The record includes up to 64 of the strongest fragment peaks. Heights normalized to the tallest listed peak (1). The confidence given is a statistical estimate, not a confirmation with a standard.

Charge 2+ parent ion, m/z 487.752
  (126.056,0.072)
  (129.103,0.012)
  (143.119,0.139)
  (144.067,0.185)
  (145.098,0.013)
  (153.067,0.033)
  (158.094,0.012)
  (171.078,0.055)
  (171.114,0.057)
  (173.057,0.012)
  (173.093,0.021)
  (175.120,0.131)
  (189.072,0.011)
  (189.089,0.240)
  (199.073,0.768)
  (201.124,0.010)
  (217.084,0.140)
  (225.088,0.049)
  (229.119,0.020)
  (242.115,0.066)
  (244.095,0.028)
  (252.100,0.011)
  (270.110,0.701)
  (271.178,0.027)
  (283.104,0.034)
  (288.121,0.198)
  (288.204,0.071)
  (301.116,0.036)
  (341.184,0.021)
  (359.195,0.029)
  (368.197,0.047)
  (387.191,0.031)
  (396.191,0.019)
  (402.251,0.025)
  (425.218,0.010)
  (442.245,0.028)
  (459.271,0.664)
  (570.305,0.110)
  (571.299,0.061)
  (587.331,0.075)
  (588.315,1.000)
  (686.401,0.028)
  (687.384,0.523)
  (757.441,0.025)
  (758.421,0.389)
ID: DTAVQ(deam)GNIR (0.99)
Elemental formula: C39H67N13O16
Calculated monoisotopic mass: 973.4829 Da
Cleavages seen: 7 of 8
Protein match: Peflin (PEF1, Q9UBV8)
Location: 261-269
Explained peaks:
588.315: y5
199.073: b2-18
270.110: b3-18
459.271: y4
687.384: y6
758.421: y7
189.089: a2
288.121: b3
217.084: b2
143.119: AV-28 internal
175.120: y1
288.204: y2
171.114: AV internal
301.116: Q(deam)GN internal
387.191: b4
359.195: a4
442.245: y4-17
271.178: y2-17
402.251: y3
173.093: TA internal
229.119: VQ(deam) internal
145.098: TA-28 internal
158.094: y1-17
201.124: VQ(deam)-28 internal

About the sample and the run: Organism: Homo sapiens. enzyme=trypsin. Fragmentation was done with HCD.